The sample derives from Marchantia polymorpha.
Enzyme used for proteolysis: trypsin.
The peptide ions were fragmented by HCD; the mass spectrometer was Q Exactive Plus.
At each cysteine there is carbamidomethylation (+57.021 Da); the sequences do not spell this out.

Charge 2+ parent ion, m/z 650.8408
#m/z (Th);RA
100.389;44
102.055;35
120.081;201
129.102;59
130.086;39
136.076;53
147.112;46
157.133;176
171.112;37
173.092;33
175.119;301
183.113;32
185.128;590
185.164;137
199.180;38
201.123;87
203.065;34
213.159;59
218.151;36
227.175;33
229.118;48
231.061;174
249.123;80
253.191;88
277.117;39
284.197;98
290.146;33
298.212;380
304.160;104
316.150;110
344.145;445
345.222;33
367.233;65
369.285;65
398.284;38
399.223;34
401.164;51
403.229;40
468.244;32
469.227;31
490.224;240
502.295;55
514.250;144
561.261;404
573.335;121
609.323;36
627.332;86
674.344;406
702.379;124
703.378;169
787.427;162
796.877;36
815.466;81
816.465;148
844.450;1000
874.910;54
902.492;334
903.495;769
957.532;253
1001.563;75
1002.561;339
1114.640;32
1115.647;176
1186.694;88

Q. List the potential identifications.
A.
  DDLLGLIAGEER (very strong)

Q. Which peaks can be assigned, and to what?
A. 175.119 (y(1)), 304.160 (y(2)), 490.224 (y(4)), 561.261 (y(5)), 674.344 (y(6)), 787.427 (y(7)), 844.450 (y(8)), 957.532 (y(9)), 231.061 (b(2)), 344.145 (b(3)), 514.250 (b(5)), 627.332 (b(6)), 609.323 (b(6)-H2O), 203.065 (a(2)), 316.150 (a(3)), 157.133 (int(IA-CO)), 171.112 (int(LG)), 185.128 (int(IA)), 199.180 (int(LL-CO)), 201.123 (int(DL-CO)), 227.175 (int(LL)), 229.118 (int(DL)), 284.197 (int(LLG)), 298.212 (int(LIA)), 399.223 (int(DLLG)), 102.055 (imm. E)

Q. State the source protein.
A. Plastid lipid-associated protein/fibrillin conserved domain-containing protein (AXG93_2471s1070, A0A176W130), residues 52 to 63.

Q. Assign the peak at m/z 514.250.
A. m/z 514.250 is assigned as b(5), that is, the first 5 residues (DDLLG), charge 1+.

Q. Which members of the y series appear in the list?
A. y1, y2, y4, y5, y6, y7, y8 and y9.

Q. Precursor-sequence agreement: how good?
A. The theoretical value, m/z 650.8408, yields a relative error of 0.0 ppm.